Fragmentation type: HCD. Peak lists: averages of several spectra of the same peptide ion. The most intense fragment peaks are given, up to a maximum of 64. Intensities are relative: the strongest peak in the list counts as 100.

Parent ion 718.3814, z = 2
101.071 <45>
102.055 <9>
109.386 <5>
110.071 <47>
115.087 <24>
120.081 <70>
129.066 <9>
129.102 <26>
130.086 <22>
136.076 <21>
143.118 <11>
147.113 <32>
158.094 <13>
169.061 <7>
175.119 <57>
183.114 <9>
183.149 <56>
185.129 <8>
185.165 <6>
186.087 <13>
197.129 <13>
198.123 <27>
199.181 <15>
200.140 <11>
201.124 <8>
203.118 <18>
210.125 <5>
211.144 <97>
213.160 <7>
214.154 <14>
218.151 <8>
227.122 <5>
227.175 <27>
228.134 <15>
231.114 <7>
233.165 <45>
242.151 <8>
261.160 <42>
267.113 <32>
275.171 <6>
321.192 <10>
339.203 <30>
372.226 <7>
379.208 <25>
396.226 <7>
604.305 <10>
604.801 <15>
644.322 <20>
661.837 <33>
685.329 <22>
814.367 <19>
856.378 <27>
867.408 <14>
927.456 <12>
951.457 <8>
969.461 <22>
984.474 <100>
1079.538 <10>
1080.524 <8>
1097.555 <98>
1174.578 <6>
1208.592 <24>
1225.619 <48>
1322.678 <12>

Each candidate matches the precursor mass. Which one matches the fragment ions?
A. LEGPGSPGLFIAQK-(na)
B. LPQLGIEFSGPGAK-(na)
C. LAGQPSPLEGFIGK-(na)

B: LPQLGIEFSGPGAK-(na).

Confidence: very high
Assignments: y10 (984.474); y11 (1097.555); b2 (211.144); F immonium (120.081); a2 (183.149); y12 (1225.619); Q immonium (101.071); y13++ (661.837); b3 (339.203); y12-NH3 (1208.592); y7 (685.329); y8 (814.367); y12-NH3++ (604.801); int QL-CO (214.154); y9 (927.456); y13 (1322.678); b3-H2O (321.192); y12-H2O++ (604.305); E immonium (102.055); int GA (129.066); int QL (242.151); y11-NH3 (1080.524); int PQLG (396.226)